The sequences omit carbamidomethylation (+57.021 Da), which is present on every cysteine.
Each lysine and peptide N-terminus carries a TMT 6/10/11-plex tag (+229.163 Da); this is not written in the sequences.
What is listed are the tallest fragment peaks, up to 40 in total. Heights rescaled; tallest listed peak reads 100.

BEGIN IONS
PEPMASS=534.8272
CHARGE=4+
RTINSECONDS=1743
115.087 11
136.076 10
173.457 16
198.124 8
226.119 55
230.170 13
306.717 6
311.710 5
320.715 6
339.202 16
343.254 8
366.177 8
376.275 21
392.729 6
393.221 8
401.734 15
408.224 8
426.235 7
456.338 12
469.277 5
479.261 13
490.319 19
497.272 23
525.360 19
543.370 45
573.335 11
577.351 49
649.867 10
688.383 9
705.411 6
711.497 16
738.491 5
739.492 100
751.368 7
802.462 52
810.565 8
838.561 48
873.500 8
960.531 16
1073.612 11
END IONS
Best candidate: LLSPVVPQISAPQSNK, probability 0.99
PTMs: only the fixed ones
Calculated mass: 2135.2720 Da
Mass error: +3.6 ppm
Share of listed intensity explained: 85%
Cleavages seen: 13 of 15
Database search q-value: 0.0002
Protein: Nuclear pore complex protein Nup93 (NUP93, Q8N1F7)
Taxon: Homo sapiens
Measured neutral mass: 2135.280 Da
Explained peaks:
  198.12 internal PQ-CO
  226.12 internal PQ
  230.17 cleaved tag
  339.20 internal PQI
  343.25 b1
  376.28 y1
  392.73 y5-H2O²⁺
  393.22 y5-NH3²⁺
  401.73 y5²⁺
  426.24 internal PQIS
  456.34 b2
  490.32 y2
  497.27 internal PQISA
  525.36 b3-H2O
  543.37 b3
  577.35 y3
  649.87 y10²⁺
  688.38 y4-NH3
  705.41 y4
  711.50 a5
  739.49 b5
  802.46 y5
  810.57 a6
  838.56 b6
  873.50 y6
  960.53 y7
  1073.61 y8

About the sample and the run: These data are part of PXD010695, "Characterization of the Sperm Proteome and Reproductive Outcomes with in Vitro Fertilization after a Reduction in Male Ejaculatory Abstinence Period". The sample was sourced from Homo sapiens. The sample: material: sperm from semen; clinical group: normal. enzyme=trypsin. Spectra were recorded on Orbitrap Fusion using HCD fragmentation.